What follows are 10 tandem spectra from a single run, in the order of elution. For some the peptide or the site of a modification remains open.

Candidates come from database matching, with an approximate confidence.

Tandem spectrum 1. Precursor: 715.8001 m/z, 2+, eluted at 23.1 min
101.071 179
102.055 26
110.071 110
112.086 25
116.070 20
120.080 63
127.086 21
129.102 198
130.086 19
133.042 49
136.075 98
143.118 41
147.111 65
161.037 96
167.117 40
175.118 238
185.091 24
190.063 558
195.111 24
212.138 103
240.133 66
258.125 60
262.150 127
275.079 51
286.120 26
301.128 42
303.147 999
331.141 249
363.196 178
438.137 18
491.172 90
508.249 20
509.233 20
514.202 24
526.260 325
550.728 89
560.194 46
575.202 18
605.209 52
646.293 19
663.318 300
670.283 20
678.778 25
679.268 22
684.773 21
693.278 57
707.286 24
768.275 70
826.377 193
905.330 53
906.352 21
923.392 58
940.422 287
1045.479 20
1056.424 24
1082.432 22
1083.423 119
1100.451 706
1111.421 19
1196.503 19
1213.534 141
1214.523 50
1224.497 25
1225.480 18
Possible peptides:
  (cam)-C(cam)LC(cam)NYHYTSR | 75%
Annotated peaks:
| m/z | ion |
|---|---|
| 175.12 | y_1+ |
| 262.15 | y_2+ |
| 363.20 | y_3+ |
| 526.26 | y_4+ |
| 663.32 | y_5+ |
| 826.38 | y_6+ |
| 940.42 | y_7+ |
| 1100.45 | y_8+ |
| 550.73 | y_8++ |
| 1213.53 | y_9+ |
| 331.14 | b_2+ |
| 491.17 | b_3+ |
| 605.21 | b_4+ |
| 768.28 | b_5+ |
| 905.33 | b_6+ |
| 508.25 | y_4-H2O+ |
| 509.23 | y_4-NH3+ |
| 646.29 | y_5-NH3+ |
| 923.39 | y_7-NH3+ |
| 1082.43 | y_8-H2O+ |
| 1083.42 | y_8-NH3+ |
| 1196.50 | y_9-NH3+ |
| 190.06 | a_1+ |
| 303.15 | a_2+ |
| 707.29 | p-NH3++ |
| 275.08 | C(cam)N internal |
| 301.13 | YH internal |
| 575.20 | C(cam)NYH internal |
| 110.07 | Imm-H |
| 112.09 | Imm-R-NH3 |
| 133.04 | Imm-C(cam) |
| 136.08 | Imm-Y |

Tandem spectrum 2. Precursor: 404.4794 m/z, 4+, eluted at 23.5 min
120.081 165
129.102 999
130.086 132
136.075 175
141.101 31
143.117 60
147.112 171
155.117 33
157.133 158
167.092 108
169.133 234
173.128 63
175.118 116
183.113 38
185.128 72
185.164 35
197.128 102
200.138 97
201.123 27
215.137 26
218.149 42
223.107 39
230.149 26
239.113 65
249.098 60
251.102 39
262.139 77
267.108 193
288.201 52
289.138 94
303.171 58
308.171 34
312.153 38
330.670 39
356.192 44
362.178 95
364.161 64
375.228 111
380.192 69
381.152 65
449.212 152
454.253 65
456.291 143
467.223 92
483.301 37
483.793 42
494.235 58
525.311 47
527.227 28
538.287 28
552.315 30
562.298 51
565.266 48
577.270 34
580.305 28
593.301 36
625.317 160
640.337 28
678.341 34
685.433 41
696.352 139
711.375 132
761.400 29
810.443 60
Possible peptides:
  HELSLKPVADH(cam)LAK | 70%
Annotated peaks:
| m/z | ion |
|---|---|
| 147.11 | y_1+ |
| 218.15 | y_2+ |
| 525.31 | y_4+ |
| 640.34 | y_5+ |
| 711.38 | y_6+ |
| 356.19 | y_6++ |
| 810.44 | y_7+ |
| 454.25 | y_8++ |
| 303.17 | y_8+++ |
| 267.11 | b_2+ |
| 380.19 | b_3+ |
| 467.22 | b_4+ |
| 580.31 | b_5+ |
| 129.10 | y_1-H2O+ |
| 130.09 | y_1-NH3+ |
| 200.14 | y_2-H2O+ |
| 201.12 | y_2-NH3+ |
| 249.10 | b_2-H2O+ |
| 362.18 | b_3-H2O+ |
| 449.21 | b_4-H2O+ |
| 562.30 | b_5-H2O+ |
| 239.11 | a_2+ |
| 552.32 | a_5+ |
| 381.15 | ADH(cam) internal |
| 494.24 | ADH(cam)L internal |
| 577.27 | PVADH(cam) internal |

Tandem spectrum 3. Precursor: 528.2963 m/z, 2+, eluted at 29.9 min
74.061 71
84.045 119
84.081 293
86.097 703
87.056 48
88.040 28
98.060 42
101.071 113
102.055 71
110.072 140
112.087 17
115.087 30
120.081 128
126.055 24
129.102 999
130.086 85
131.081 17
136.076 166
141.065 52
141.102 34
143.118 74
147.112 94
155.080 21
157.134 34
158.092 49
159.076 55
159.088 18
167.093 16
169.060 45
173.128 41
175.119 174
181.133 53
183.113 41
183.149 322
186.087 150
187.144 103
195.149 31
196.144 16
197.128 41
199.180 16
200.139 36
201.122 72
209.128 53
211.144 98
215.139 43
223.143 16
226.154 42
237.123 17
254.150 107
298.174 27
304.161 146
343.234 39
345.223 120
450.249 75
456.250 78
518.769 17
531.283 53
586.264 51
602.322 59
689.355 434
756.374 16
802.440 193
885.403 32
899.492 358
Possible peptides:
  (cam)-VPISAADVAR | 85%
Mass error: +0.9 ppm
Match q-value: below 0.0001
From protein: ribose-phosphate diphosphokinase (PTTT1_LOCUS5189, A0A8J9X026)
Position in protein: 3-12
Residues whose order the peaks leave open: A6-D7, V8-A9
Annotated peaks:
| m/z | ion |
|---|---|
| 175.12 | y_1+ |
| 345.22 | y_3+ |
| 531.28 | y_5+ |
| 602.32 | y_6+ |
| 689.36 | y_7+ |
| 802.44 | y_8+ |
| 899.49 | y_9+ |
| 450.25 | y_9++ |
| 254.15 | b_2+ |
| 158.09 | y_1-NH3+ |
| 129.10 | a_1+ |
| 226.15 | a_2+ |
| 131.08 | SA-CO internal |
| 141.07 | SA-H2O internal |
| 159.08 | SA internal |
| 173.13 | IS-CO internal |
| 183.11 | IS-H2O internal |
| 183.15 | PI-CO internal |
| 201.12 | IS internal |
| 211.14 | PI internal |
| 298.17 | PIS internal |
| 86.10 | Imm-L/I |
| 88.04 | Imm-D |
| 112.09 | Imm-R-NH3 |

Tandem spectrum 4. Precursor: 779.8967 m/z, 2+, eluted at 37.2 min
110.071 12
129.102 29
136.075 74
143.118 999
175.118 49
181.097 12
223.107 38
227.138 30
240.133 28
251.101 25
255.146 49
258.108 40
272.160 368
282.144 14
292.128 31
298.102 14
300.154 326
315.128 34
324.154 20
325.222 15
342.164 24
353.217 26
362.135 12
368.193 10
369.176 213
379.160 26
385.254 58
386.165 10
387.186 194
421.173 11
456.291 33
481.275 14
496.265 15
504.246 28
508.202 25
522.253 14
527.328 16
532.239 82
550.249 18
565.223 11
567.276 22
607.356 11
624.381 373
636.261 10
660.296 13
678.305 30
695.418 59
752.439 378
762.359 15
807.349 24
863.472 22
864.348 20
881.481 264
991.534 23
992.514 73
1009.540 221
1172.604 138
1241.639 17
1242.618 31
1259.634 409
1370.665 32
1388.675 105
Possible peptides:
  (cam)-IESYQEGAPAAIPR | 75%
Annotated peaks:
| m/z | ion |
|---|---|
| 175.12 | y_1+ |
| 385.25 | y_3+ |
| 456.29 | y_4+ |
| 527.33 | y_5+ |
| 624.38 | y_6+ |
| 695.42 | y_7+ |
| 752.44 | y_8+ |
| 881.48 | y_9+ |
| 1009.54 | y_10+ |
| 1172.60 | y_11+ |
| 1259.63 | y_12+ |
| 1388.68 | y_13+ |
| 300.15 | b_2+ |
| 387.19 | b_3+ |
| 550.25 | b_4+ |
| 678.31 | b_5+ |
| 807.35 | b_6+ |
| 255.15 | y_2-NH3+ |
| 607.36 | y_6-NH3+ |
| 863.47 | y_9-H2O+ |
| 991.53 | y_10-H2O+ |
| 992.51 | y_10-NH3+ |
| 496.27 | y_10-H2O++ |
| 1242.62 | y_12-NH3+ |
| 1370.67 | y_13-H2O+ |
| 282.14 | b_2-H2O+ |
| 369.18 | b_3-H2O+ |
| 532.24 | b_4-H2O+ |
| 660.30 | b_5-H2O+ |
| 143.12 | a_1+ |
| 272.16 | a_2+ |
| 522.25 | a_4+ |
| 223.11 | SY-CO internal |
| 240.13 | APA internal |
| 251.10 | SY internal |
| 258.11 | QE internal |
| 292.13 | YQ internal |
| 315.13 | QEG internal |
| 353.22 | PAAI internal |
| 379.16 | SYQ internal |
| 386.17 | QEGA internal |
| 421.17 | YQE internal |
| 508.20 | ESYQ internal |
| 136.08 | Imm-Y |

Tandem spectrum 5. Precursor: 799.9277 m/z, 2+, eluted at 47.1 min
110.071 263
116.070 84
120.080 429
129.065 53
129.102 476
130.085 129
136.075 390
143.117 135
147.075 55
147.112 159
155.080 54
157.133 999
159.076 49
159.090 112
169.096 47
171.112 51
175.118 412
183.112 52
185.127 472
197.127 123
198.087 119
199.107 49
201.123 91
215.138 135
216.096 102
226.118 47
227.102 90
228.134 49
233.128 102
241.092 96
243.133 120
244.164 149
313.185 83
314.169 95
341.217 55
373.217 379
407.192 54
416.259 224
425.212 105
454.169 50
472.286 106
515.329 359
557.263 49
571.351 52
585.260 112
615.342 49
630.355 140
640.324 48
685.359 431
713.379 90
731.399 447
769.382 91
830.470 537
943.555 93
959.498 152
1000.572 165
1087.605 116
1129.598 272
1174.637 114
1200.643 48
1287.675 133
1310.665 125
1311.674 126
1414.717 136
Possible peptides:
  AISH(ox)SSGLVTDVGALR | 70%
Annotated peaks:
| m/z | ion |
|---|---|
| 175.12 | y_1+ |
| 416.26 | y_4+ |
| 515.33 | y_5+ |
| 630.36 | y_6+ |
| 731.40 | y_7+ |
| 830.47 | y_8+ |
| 943.56 | y_9+ |
| 472.29 | y_9++ |
| 1000.57 | y_10+ |
| 1087.61 | y_11+ |
| 1174.64 | y_12+ |
| 1414.72 | y_14+ |
| 185.13 | b_2+ |
| 425.21 | b_4+ |
| 769.38 | b_8+ |
| 1310.67 | y_13-NH3+ |
| 157.13 | a_2+ |
| 244.16 | a_3+ |
| 129.07 | GA internal |
| 143.12 | GL-CO internal |
| 171.11 | GL internal |
| 183.11 | IS-H2O internal |
| 201.12 | IS internal |
| 228.13 | VGA internal |
| 241.09 | SH(ox) internal |
| 341.22 | VGAL internal |
| 110.07 | Imm-H |
| 1311.67 | y_13-NH3+ isotope |

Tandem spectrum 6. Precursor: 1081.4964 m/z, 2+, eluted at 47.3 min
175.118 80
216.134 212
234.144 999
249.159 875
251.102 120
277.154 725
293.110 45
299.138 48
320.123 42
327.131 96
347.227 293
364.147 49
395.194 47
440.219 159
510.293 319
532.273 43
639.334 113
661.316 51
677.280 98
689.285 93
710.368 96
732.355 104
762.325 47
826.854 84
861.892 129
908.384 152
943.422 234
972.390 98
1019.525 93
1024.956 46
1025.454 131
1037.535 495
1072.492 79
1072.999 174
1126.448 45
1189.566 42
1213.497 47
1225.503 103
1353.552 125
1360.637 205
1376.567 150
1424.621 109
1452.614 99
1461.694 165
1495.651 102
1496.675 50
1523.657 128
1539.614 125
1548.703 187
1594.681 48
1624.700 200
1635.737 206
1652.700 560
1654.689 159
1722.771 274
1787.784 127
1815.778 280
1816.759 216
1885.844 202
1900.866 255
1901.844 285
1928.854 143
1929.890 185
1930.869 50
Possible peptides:
  IYYSSSTGNTEQVAEYISK plus a sodium ion in place of a proton (+21.982 Da), site not determined | 90%
From protein: Flavodoxin-like domain-containing protein (PTTT1_LOCUS35102, A0A8J9X989)
Position in protein: 41-59
Annotated peaks:
| m/z | ion |
|---|---|
| 234.14 | y_2+ |
| 347.23 | y_3+ |
| 510.29 | y_4+ |
| 639.33 | y_5+ |
| 710.37 | y_6+ |
| 1189.57 | y_10+ |
| 1360.64 | y_12+ |
| 1461.69 | y_13+ |
| 1548.70 | y_14+ |
| 1635.74 | y_15+ |
| 1722.77 | y_16+ |
| 861.89 | y_16++ |
| 1885.84 | y_17+ |
| 943.42 | y_17++ |
| 1024.96 | y_18++ |
| 277.15 | b_2+ |
| 440.22 | b_3+ |
| 1225.50 | b_11+ |
| 1353.55 | b_12+ |
| 1452.61 | b_13+ |
| 1523.66 | b_14+ |
| 1652.70 | b_15+ |
| 1815.78 | b_16+ |
| 1928.85 | b_17+ |
| 216.13 | y_2-H2O+ |
| 249.16 | a_2+ |
| 1424.62 | a_13+ |
| 1624.70 | a_15+ |
| 1072.49 | p-H2O++ |
| 1073.00 | p-NH3++ |
| 251.10 | YS internal |
| 293.11 | EY internal |
| 299.14 | YY-CO internal |
| 327.13 | YY internal |
| 364.15 | AEY internal |

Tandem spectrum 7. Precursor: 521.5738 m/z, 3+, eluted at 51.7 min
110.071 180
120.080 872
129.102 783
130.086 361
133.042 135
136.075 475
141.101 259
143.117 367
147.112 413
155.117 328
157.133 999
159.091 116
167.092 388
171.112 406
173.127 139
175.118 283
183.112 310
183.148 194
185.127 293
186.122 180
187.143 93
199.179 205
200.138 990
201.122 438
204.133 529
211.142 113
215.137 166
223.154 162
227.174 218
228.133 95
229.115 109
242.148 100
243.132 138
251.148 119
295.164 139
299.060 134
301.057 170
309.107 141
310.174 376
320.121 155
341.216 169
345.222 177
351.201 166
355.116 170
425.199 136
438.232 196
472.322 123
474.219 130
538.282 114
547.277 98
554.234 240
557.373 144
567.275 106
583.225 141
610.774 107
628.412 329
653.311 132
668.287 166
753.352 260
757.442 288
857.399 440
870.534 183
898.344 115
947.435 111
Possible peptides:
  NIDIC(cam)H(cam)WESFGK | 90%
Mass error: +0.8 ppm
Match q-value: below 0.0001
From protein: phosphoserine transaminase (PTTT1_LOCUS269, A0A8J9WZU8)
Position in protein: 82-93
Residues whose order the peaks leave open: N1-I2
Annotated peaks:
| m/z | ion |
|---|---|
| 147.11 | y_1+ |
| 204.13 | y_2+ |
| 351.20 | y_3+ |
| 438.23 | y_4+ |
| 567.28 | y_5+ |
| 753.35 | y_6+ |
| 947.44 | y_7+ |
| 474.22 | y_7++ |
| 554.23 | y_8++ |
| 610.77 | y_9++ |
| 668.29 | y_10++ |
| 228.13 | b_2+ |
| 129.10 | y_1-H2O+ |
| 130.09 | y_1-NH3+ |
| 186.12 | y_2-H2O+ |
| 200.14 | a_2+ |
| 583.23 | DIC(cam)H(cam) internal |
| 110.07 | Imm-H |
| 120.08 | Imm-F |
| 133.04 | Imm-C(cam) |
| 159.09 | Imm-W |

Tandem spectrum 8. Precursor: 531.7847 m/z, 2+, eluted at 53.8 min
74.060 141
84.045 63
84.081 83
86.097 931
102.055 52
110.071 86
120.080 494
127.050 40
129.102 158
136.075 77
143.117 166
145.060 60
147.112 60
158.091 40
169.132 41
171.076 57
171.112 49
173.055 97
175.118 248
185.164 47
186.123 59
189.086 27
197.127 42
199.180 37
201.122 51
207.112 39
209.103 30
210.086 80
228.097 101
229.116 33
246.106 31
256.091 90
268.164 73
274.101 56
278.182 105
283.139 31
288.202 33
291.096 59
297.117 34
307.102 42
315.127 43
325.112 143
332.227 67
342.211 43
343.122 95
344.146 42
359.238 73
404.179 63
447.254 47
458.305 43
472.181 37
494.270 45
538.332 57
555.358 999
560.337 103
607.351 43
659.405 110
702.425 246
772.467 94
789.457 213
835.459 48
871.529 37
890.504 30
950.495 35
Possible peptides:
  N(deam)GTSFPVALR | 98%
Mass error: +4.0 ppm
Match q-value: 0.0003
From protein: Uncharacterized protein (PTTT1_LOCUS8415, A0A8J9SQ22)
Position in protein: 7-16
Residues whose order the peaks leave open: N1-G2
Annotated peaks:
| m/z | ion |
|---|---|
| 175.12 | y_1+ |
| 288.20 | y_2+ |
| 359.24 | y_3+ |
| 458.31 | y_4+ |
| 555.36 | y_5+ |
| 278.18 | y_5++ |
| 702.43 | y_6+ |
| 789.46 | y_7+ |
| 890.50 | y_8+ |
| 173.06 | b_2+ |
| 274.10 | b_3+ |
| 158.09 | y_1-NH3+ |
| 342.21 | y_3-NH3+ |
| 538.33 | y_5-NH3+ |
| 256.09 | b_3-H2O+ |
| 343.12 | b_4-H2O+ |
| 145.06 | a_2+ |
| 246.11 | a_3+ |
| 143.12 | VA-CO internal |
| 169.13 | PV-CO internal |
| 171.08 | TS-H2O internal |
| 171.11 | VA internal |
| 189.09 | TS internal |
| 197.13 | PV internal |
| 268.16 | PVA internal |
| 74.06 | Imm-T |
| 86.10 | Imm-L/I |
| 120.08 | Imm-F |

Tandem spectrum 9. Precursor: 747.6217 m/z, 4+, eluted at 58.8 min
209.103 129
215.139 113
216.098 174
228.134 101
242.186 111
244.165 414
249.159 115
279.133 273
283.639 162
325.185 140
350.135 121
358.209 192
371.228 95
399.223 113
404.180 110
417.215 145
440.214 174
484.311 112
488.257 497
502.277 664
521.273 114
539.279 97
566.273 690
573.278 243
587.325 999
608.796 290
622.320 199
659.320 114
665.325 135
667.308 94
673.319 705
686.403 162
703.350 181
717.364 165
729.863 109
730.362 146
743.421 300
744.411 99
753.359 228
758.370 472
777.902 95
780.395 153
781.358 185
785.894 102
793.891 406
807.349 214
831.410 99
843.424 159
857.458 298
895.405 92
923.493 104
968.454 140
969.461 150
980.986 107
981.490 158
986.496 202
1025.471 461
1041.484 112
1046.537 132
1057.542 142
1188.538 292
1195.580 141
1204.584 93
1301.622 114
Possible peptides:
  AHSGHM(ox)GLPLGAAEIGAVLYGSQMTYNPK as its M+1 isotope | 80%
  AHSGH(ox)MGLPLGAAEIGAVLYGSQMTYNPK as its M+1 isotope | 20%
From protein: Transketolase (PTTT1_LOCUS46362, A0A8J9SVE5)
Position in protein: 37-65
Annotated peaks for the first candidate:
| m/z | ion |
|---|---|
| 244.17 | y_2+ |
| 358.21 | y_3+ |
| 521.27 | y_4+ |
| 622.32 | y_5+ |
| 753.36 | y_6+ |
| 968.45 | y_8+ |
| 1025.47 | y_9+ |
| 1188.54 | y_10+ |
| 1301.62 | y_11+ |
| 209.10 | b_2+ |
| 807.35 | b_8+ |
| 404.18 | b_8++ |
| 573.28 | b_12++ |
| 608.80 | b_13++ |
| 673.32 | b_14++ |
| 729.86 | b_15++ |
| 758.37 | b_16++ |
| 793.89 | b_17++ |
| 843.42 | b_18++ |
| 981.49 | b_20++ |
| 228.13 | GAV internal |
| 539.28 | PLGAAE internal |
| 730.36 | b_15++ isotope |
| 969.46 | y_8+ isotope |

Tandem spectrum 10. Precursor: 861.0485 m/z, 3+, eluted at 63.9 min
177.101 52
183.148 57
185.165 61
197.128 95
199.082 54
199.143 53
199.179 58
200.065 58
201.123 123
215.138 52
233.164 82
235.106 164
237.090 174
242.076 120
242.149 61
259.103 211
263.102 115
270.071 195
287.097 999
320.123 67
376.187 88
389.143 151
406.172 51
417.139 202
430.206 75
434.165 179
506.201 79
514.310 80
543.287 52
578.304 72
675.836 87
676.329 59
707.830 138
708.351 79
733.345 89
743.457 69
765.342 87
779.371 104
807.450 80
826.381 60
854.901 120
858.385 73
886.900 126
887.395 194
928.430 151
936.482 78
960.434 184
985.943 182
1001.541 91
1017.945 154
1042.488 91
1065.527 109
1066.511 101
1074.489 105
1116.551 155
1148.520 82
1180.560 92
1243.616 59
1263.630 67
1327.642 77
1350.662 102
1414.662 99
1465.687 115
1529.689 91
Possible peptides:
  (cam)-NDFIDFGWDSFDEETKM(ox)QKR | 65%
  ND(cam)FIDFGWDSFDEETKM(ox)QKR | 10%
Annotated peaks for the first candidate:
| m/z | ion |
|---|---|
| 578.30 | y_4+ |
| 807.45 | y_6+ |
| 936.48 | y_7+ |
| 1065.53 | y_8+ |
| 1180.56 | y_9+ |
| 1327.64 | y_10+ |
| 1414.66 | y_11+ |
| 707.83 | y_11++ |
| 1529.69 | y_12+ |
| 765.34 | y_12++ |
| 858.39 | y_13++ |
| 886.90 | y_14++ |
| 960.43 | y_15++ |
| 1017.95 | y_16++ |
| 1074.49 | y_17++ |
| 287.10 | b_2+ |
| 434.17 | b_3+ |
| 514.31 | y_4-CH4SO+ |
| 1001.54 | y_8-CH4SO+ |
| 1263.63 | y_10-CH4SO+ |
| 1350.66 | y_11-CH4SO+ |
| 675.84 | y_11-CH4SO++ |
| 1465.69 | y_12-CH4SO+ |
| 733.35 | y_12-CH4SO++ |
| 854.90 | y_14-CH4SO++ |
| 928.43 | y_15-CH4SO++ |
| 985.94 | y_16-CH4SO++ |
| 1042.49 | y_17-CH4SO++ |
| 270.07 | b_2-NH3+ |
| 417.14 | b_3-NH3+ |
| 259.10 | a_2+ |
| 406.17 | a_3+ |
| 235.11 | SF internal |
| 263.10 | DF internal |
| 320.12 | DFG internal |
| 376.19 | DFI internal |
| 389.14 | WDS internal |
| 506.20 | DFGW internal |
| 887.40 | y_14++ isotope |

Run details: The sample was obtained from Phaeodactylum tricornutum. The sample: material: cells. Cleaved with trypsin. Mass spectrometer used: Q Exactive Plus.